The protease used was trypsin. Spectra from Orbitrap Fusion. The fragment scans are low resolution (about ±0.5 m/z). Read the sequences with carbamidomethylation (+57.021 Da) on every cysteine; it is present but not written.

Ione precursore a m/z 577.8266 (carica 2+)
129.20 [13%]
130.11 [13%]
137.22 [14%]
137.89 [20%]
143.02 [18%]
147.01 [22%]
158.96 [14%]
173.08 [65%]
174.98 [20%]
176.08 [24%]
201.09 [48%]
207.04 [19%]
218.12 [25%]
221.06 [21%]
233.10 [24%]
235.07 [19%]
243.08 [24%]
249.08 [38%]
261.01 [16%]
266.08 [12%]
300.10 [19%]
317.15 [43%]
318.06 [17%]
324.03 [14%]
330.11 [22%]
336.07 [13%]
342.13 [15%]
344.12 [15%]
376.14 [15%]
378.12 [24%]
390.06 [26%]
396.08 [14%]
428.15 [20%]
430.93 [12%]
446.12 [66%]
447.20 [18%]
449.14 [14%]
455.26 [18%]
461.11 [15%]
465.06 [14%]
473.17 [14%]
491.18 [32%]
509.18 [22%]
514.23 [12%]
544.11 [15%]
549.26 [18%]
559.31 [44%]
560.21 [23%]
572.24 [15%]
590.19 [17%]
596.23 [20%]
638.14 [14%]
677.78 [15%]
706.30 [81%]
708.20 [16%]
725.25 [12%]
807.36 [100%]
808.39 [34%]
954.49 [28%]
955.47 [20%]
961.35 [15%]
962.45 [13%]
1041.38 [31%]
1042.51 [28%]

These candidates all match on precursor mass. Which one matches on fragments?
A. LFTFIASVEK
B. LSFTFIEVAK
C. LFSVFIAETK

Option: B; peptide: LSFTFIEVAK. b and y ions with a match: 5 for A, 12 for B and 6 for C.

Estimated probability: 99%
Peak annotations: y7 at 807.36, y6 at 706.30, y4 at 446.12, a2 at 173.08, b2 at 201.09, y5 at 559.31, y3 at 317.15, y7 isotope at 808.39, y9 at 1041.38, y8 at 954.49, y2 at 218.12, b3-H2O at 330.11, y1 at 147.01, b5 at 596.23, y8 isotope at 955.47, y4-H2O at 428.15, y3-NH3 at 300.10, y4 isotope at 447.20, b4 at 449.14